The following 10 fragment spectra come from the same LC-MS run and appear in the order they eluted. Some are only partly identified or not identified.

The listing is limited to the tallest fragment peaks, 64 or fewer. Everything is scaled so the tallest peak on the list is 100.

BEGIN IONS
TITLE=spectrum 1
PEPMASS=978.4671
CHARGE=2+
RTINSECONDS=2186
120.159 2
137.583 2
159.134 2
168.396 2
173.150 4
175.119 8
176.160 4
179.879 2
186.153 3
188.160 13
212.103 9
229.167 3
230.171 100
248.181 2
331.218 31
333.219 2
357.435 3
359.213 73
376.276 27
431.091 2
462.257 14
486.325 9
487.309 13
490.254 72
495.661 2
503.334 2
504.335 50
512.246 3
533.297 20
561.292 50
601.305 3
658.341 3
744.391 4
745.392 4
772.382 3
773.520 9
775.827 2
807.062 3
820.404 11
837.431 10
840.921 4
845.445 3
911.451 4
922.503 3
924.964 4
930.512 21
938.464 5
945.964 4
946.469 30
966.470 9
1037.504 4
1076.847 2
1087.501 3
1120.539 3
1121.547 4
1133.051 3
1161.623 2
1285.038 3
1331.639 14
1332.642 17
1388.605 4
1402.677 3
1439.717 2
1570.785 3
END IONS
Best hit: [TMT6plex]-EMAPNM[Oxidation]AEW[Dioxidation]DQK[TMT6plex]
Probability correct: 0.90
Mods: a TMT 6/10/11-plex tag on the N-terminus, oxidation on M6, dioxidation on W9 and a TMT 6/10/11-plex tag on K12 | Calculated mass: 1954.9170 Da | Explained intensity: 79% | Precursor neutral mass: 1954.920 Da
Identified fragments: intact tag (230.171) | b1 (359.213) | b2 (490.254) | b3 (561.292) | y2 (504.335) | a1 (331.218) | precursor-CH4SO^2 (946.469) | y1 (376.276) | a3 (533.297) | y9-CH4SO iso1 (1332.642) | y9-CH4SO (1331.639) | a2 (462.257) | y2-NH3 (487.309) | y4-NH3 (820.404) | y4 (837.431) | int PN (212.103) | y5 (966.470) | y2-H2O (486.325) | y6 (1037.504) | b10-CH4SO (1388.605) | a5 (744.391) | b5 (772.382) | y10-CH4SO (1402.677) | b4 (658.341)

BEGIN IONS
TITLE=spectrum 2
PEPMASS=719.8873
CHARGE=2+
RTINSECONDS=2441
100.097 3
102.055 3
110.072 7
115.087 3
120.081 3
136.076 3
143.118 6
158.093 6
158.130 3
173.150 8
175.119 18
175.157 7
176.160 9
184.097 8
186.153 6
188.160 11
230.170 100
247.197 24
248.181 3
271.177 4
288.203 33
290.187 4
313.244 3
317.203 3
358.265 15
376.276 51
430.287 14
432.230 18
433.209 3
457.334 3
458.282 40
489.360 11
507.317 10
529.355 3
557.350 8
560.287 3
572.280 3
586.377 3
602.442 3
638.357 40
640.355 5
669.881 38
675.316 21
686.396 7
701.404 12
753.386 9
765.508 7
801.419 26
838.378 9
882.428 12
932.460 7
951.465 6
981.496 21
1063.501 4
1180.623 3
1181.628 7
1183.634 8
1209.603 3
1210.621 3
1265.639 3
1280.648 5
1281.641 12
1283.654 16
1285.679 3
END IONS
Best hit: [TMT6plex]-K[Succinyl]VEDMMK[TMT6plex]
Probability correct: 0.90
Mods: a TMT 6/10/11-plex tag on the N-terminus, succinylation on K1 and a TMT 6/10/11-plex tag on K7 | Calculated mass: 1437.7613 Da | Explained intensity: 49% | Precursor neutral mass: 1437.760 Da
Identified fragments: intact tag (230.170) | y1 (376.276) | y3 (638.357) | b1 (458.282) | b4 (801.419) | y6 (981.496) | y1-H2O (358.265) | a1 (430.287) | y5 (882.428) | y2 (507.317) | y4 (753.386) | b2 (557.350) | b3 (686.396) | b5 (932.460) | b6 (1063.501) | a2 (529.355) | imm. E (102.055)

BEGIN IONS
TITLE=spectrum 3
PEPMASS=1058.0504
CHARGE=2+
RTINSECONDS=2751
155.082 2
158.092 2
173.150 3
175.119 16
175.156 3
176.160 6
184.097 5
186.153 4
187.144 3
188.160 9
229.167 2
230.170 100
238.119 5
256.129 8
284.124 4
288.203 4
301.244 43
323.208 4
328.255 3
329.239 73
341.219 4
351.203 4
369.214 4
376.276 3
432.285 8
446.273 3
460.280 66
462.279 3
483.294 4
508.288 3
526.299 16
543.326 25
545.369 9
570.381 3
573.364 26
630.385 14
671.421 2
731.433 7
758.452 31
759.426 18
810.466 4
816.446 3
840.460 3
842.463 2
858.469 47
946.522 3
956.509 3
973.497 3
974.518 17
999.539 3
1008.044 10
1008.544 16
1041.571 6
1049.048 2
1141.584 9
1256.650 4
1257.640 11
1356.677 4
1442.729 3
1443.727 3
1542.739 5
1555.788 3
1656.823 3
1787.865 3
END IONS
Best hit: [TMT6plex]-VMLGETNPADSK[Succinyl]PGTIR
Probability correct: 0.60
Precursor neutral mass: 2114.086 Da
Identified fragments: intact tag (230.170) | b1 (329.239) | b2 (460.280) | y7 (858.469) | a1 (301.244) | b3 (573.364) | y5 (543.326) | b5 (759.426) | b7 (974.518) | y1 (175.119) | y5-NH3 (526.299) | b4 (630.385) | b10 (1257.640) | y10 (1141.584) | a3 (545.369) | a2 (432.285) | int PGT (256.129) | a5 (731.433) | int PGT-H2O (238.119) | y14 (1542.739) | int PAD (284.124) | int PGTI (369.214) | y2 (288.203) | y12 (1356.677) | b7-H2O (956.509) | y8 (973.497) | y7-H2O (840.460) | a7 (946.522) | y4 (446.273) | b6-H2O (842.463) | int PG (155.082) | y1-NH3 (158.092) | precursor-H2O^2 (1049.048)

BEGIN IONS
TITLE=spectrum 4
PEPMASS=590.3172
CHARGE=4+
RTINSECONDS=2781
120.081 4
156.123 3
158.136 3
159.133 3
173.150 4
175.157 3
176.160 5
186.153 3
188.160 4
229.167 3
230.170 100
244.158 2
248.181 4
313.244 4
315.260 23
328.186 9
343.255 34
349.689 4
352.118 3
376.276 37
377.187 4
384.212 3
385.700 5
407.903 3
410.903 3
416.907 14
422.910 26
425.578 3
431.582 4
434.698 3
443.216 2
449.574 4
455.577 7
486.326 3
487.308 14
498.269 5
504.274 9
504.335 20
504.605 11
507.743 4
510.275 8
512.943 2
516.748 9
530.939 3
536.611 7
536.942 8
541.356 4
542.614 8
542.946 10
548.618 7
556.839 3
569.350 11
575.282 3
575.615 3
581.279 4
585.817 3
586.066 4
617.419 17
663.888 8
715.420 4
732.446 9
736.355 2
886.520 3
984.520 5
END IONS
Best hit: [TMT6plex]-IPEGEK[TMT6plex]VDFDDIQK[TMT6plex] + a calcium ion in place of two protons (+37.947 Da) (site open)
Probability correct: 0.90
Precursor neutral mass: 2357.240 Da
Identified fragments: intact tag (230.170) | y1 (376.276) | b1 (343.255) | a1 (315.260) | y2 (504.335) | y3 (617.419) | y2-NH3 (487.308) | b3 (569.350) | y6^2 (516.748) | y4 (732.446) | b8^2 (663.888) | y6-H2O^2 (507.743) | imm. F (120.081) | y4-NH3 (715.420) | precursor-NH3^4 (586.066) | a3 (541.356) | y2-H2O (486.326) | b6^2 (556.839) | y5-NH3^2 (434.698) | precursor-H2O^4 (585.817) | y5^2 (443.216) | y2-NH3^2 (244.158)

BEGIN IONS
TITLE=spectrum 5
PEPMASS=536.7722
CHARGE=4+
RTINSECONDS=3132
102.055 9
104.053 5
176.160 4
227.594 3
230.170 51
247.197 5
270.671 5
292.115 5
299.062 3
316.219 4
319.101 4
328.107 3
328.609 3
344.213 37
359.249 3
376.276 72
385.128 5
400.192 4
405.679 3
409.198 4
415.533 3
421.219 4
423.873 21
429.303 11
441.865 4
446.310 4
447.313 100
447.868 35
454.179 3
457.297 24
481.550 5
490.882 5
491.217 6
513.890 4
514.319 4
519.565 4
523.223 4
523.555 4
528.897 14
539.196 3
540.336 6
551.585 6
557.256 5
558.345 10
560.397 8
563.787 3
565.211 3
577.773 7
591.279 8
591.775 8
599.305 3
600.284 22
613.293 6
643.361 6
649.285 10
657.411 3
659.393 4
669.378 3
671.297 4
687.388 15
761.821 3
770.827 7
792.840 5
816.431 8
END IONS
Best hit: [TMT6plex]-NLTEEMAGLDENIAK[TMT6plex] with a calcium ion in place of two protons (+37.947 Da) (unlocalised)
Probability correct: 0.90
Precursor neutral mass: 2143.060 Da
Identified fragments: y2 (447.313) | y1 (376.276) | intact tag (230.170) | b1 (344.213) | b2 (457.297) | b4 (687.388) | a2 (429.303) | b3 (558.345) | imm. E (102.055) | b5 (816.431) | y3 (560.397) | b3-H2O (540.336) | imm. M (104.053) | a4 (659.393) | a1 (316.219) | y5^2 (421.219) | y9^2 (599.305) | b4-H2O (669.378) | y4-NH3 (657.411) | y1-NH3 (359.249) | y8^2 (563.787)

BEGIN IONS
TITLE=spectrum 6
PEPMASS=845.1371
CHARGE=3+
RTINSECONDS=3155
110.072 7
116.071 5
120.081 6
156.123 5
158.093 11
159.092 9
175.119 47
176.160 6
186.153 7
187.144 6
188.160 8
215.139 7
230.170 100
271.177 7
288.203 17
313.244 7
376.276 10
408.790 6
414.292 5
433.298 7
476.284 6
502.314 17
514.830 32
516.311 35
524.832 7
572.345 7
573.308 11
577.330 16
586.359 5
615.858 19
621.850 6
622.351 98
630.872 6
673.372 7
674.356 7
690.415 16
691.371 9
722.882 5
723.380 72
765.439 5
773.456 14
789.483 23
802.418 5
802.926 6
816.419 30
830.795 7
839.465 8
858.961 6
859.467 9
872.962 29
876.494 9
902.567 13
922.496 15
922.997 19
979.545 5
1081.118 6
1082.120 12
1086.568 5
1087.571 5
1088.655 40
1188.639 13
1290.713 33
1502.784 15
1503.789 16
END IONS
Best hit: [TMT6plex]-DK[Succinyl]TK[TMT6plex]PDSDWIVITSTLR
Probability correct: 0.85
Mods: a TMT 6/10/11-plex tag on the N-terminus, succinylation on K2 and a TMT 6/10/11-plex tag on K4 | Calculated mass: 2532.3841 Da | Explained intensity: 70% | Precursor neutral mass: 2532.389 Da
Identified fragments: intact tag (230.170) | b6^2 (622.351) | b8^2 (723.380) | y1 (175.119) | y9 (1088.655) | b4^2 (516.311) | y11 (1290.713) | b9^2 (816.419) | b10^2 (872.962) | y7 (789.483) | b11^2 iso1 (922.997) | y2 (288.203) | y6 (690.415) | y5 (577.330) | y13 iso1 (1503.789) | y13 (1502.784) | b11^2 (922.496) | y8 (902.567) | b2 (573.308) | y1-NH3 (158.093) | imm. W (159.092) | precursor-NH3^3 (839.465) | y2-NH3 (271.177) | int IT (215.139) | b3 (674.356) | y4 (476.284) | int IT-CO (187.144)

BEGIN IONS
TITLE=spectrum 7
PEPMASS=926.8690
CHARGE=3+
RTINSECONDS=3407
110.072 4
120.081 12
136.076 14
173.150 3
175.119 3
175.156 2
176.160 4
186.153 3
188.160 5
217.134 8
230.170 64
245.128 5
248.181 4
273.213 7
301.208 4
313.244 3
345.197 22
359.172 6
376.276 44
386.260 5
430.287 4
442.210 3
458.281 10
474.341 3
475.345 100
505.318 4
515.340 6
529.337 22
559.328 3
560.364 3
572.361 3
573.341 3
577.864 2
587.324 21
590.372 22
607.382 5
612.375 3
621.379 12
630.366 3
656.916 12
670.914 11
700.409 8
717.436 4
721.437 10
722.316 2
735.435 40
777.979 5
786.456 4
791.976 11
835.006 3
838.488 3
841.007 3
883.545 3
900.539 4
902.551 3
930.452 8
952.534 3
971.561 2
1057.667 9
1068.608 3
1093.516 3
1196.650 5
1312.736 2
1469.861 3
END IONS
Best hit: [TMT6plex]-DIEIK[TMT6plex]PSVELPFNTFN[Deamidated]VK[TMT6plex]
Probability correct: 0.99
Mods: a TMT 6/10/11-plex tag on the N-terminus, a TMT 6/10/11-plex tag on K5, deamidation on N16 and a TMT 6/10/11-plex tag on K18 | Calculated mass: 2777.5824 Da | Explained intensity: 75% | Precursor neutral mass: 2777.585 Da
Identified fragments: y2 (475.345) | intact tag (230.170) | y1 (376.276) | b9^2 (735.435) | b5^2 (529.337) | y3 (590.372) | b1 (345.197) | b3 (587.324) | imm. F (120.081) | b7^2 (621.379) | b10^2 (791.976) | b8^2 (670.914) | b2 (458.281) | b5 (1057.667) | b4 (700.409) | int PF-CO (217.134) | int PFN (359.172) | y8 (1196.650) | int PF (245.128) | a2 (430.287) | y6 (952.534) | y5 (838.488) | b9 (1469.861) | b7-H2O^2 (612.375) | y3-H2O (572.361) | a3 (559.328) | y3-NH3 (573.341) | b6^2 (577.864) | int PFNTFN[Deamidated] (722.316)

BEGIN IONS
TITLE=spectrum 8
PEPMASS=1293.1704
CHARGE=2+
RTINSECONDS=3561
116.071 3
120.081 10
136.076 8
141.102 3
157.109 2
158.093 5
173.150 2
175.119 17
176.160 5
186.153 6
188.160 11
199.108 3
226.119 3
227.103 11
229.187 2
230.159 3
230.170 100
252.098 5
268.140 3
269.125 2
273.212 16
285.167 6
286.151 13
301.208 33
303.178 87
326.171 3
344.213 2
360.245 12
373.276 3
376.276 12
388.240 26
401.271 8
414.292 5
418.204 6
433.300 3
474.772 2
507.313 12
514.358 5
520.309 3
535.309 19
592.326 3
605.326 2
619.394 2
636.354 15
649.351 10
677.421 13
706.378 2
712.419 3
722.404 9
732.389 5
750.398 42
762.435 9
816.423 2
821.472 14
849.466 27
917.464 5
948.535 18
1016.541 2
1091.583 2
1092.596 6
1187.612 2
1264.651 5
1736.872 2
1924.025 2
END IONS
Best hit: [TMT6plex]-ASFTNVVE[Methyl]TEFTVTGLVEDQR
Probability correct: 0.80
Alternative assignments: [TMT6plex]-ASFTNVVETE[Methyl]FTVTGLVEDQR (0.10)
The fragments leave the site open.
Precursor neutral mass: 2584.326 Da
Identified fragments for the leading candidate: intact tag (230.170) | y2 (303.178) | b5 (750.398) | b1 (301.208) | b6 (849.466) | b2 (388.240) | b3 (535.309) | b7 (948.535) | y1 (175.119) | a1 (273.212) | b4 (636.354) | a6 (821.472) | y2-NH3 (286.151) | a3 (507.313) | a2 (360.245) | imm. F (120.081) | a5 (722.404) | y2-H2O (285.167) | y3 (418.204) | y1-NH3 (158.093) | y11 (1264.651) | y8 (917.464) | b5-H2O (732.389) | y1-H2O (157.109) | y7 (816.423) | y15 (1736.872) | b8 (1091.583) | y9 (1016.541)

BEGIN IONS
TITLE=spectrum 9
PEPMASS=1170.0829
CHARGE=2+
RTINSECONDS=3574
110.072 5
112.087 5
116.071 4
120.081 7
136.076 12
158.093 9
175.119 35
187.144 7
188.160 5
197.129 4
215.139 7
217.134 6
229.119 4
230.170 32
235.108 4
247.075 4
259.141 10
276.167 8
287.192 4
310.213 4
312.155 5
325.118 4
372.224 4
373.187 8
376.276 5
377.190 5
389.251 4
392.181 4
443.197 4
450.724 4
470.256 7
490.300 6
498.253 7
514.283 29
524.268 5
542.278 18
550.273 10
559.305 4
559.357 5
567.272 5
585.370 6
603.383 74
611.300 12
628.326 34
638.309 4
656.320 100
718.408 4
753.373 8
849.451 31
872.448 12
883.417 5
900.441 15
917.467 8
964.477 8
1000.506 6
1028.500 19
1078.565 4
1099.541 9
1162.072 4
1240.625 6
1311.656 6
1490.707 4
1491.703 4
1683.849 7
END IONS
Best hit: [TMT6plex]-GD[Dehydrated]GTNPFQAYLDMDLTLTR
Probability correct: 0.70
Alternative assignments: [TMT6plex]-GDGT[Dehydrated]NPFQAYLDMDLTLTR (0.15)
The fragments leave the site open.
Precursor neutral mass: 2338.151 Da
Identified fragments for the leading candidate: b5 (656.320) | y5 (603.383) | y1 (175.119) | a5 (628.326) | intact tag (230.170) | y7 (849.451) | a4 (514.283) | b8 (1028.500) | b4 (542.278) | b7 (900.441) | a7 (872.448) | imm. Y (136.076) | y2-NH3 (259.141) | b9 (1099.541) | y1-NH3 (158.093) | y8 (964.477) | b6 (753.373) | int PFQ (373.187) | y2 (276.167) | int LT (215.139) | y14 (1683.849) | int LT-CO (187.144) | imm. F (120.081) | y5-H2O (585.370) | a8 (1000.506) | y10 (1240.625) | y11 (1311.656) | y4 (490.300) | imm. R-NH3 (112.087) | b7-NH3 (883.417) | b4-H2O (524.268) | int LT-H2O (197.129) | b12 iso1 (1491.703) | b12 (1490.707) | y6 (718.408) | int YLD (392.181) | int DM (247.075) | y3 (389.251) | y3-NH3 (372.224) | b1 (287.192) | int AY (235.108) | int LD (229.119) | b5-H2O (638.309)

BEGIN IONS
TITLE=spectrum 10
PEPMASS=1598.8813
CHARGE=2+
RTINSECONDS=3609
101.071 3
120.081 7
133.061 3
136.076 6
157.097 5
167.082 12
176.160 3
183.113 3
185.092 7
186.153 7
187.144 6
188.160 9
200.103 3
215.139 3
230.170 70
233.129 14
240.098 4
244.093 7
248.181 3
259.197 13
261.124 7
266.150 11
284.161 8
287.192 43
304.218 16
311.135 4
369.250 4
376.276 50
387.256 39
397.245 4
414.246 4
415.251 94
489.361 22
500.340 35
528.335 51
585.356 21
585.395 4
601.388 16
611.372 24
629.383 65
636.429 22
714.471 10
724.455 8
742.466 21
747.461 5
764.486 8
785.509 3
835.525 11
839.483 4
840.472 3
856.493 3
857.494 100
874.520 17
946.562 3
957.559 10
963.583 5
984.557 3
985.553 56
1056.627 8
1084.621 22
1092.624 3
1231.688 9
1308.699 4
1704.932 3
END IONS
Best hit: [TMT6plex]-GQLTIDQVFPYPSVLSEEQAQFLK[TMT6plex] isolated at M+1
Probability correct: 0.99
Mods: a TMT 6/10/11-plex tag on the N-terminus and a TMT 6/10/11-plex tag on K24 | Calculated mass: 3194.7269 Da | Explained intensity: 90% | Precursor neutral mass: 3195.748 Da (M+1 peak)
Identified fragments: b6 (857.494) | b2 (415.251) | intact tag (230.170) | b4 (629.383) | b7 (985.553) | b3 (528.335) | y1 (376.276) | b1 (287.192) | a2 (387.256) | a3 (500.340) | b4-H2O (611.372) | b8 (1084.621) | y3 (636.429) | y2 (489.361) | b5 (742.466) | a4 (601.388) | int PY-CO (233.129) | a1 (259.197) | int PS-H2O (167.082) | y5 (835.525) | int PSV-H2O (266.150) | a5 (714.471) | a7 (957.559) | b9 (1231.688) | a8 (1056.627) | int PSV (284.161) | b5-H2O (724.455) | y4 (764.486) | imm. F (120.081) | int PY (261.124) | int DQ (244.093) | int PS (185.092) | int LT-CO (187.144) | imm. Y (136.076) | y4-NH3 (747.461) | y6 (963.583) | int PS-CO (157.097) | y9 (1308.699) | b2-H2O (397.245) | b6-H2O (839.483) | int QA (200.103) | y6-NH3 (946.562) | b6-NH3 (840.472) | int LT (215.139) | y13 (1704.932) | imm. Q (101.071) | y7 (1092.624)

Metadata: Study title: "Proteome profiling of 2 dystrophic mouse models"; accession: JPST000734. The sample derives from Mus musculus. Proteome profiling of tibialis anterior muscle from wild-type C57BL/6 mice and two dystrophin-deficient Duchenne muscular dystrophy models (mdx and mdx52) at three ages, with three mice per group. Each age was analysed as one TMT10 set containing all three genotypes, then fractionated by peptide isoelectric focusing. Recorded for this sample: strain: C57BL/6 background; material: tibialis anterior muscle; health: mixed: healthy and Duchenne muscular dystrophy models; multiplexed genotypes: wild type, mdx, mdx52 (3 mice each); fraction: IEF fraction 27. The peptides result from digestion with trypsin. Fragmentation was carried out by HCD, with Q Exactive as the instrument.